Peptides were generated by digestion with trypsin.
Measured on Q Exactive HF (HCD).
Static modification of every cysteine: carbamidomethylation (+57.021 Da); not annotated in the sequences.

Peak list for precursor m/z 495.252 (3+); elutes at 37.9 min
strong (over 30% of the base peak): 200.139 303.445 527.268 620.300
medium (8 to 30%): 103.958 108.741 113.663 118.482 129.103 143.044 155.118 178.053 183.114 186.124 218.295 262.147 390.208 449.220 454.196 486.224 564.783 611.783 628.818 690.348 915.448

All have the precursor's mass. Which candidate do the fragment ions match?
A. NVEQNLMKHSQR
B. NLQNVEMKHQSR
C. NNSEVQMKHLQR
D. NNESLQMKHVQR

The answer is B.

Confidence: high, 99%
Peak labels:
262.147  y2
390.208  y3
527.268  y4
915.448  y7
564.783  y9++
628.818  y10++
449.220  y7-H2O++
620.300  y10-NH3++
200.139  a2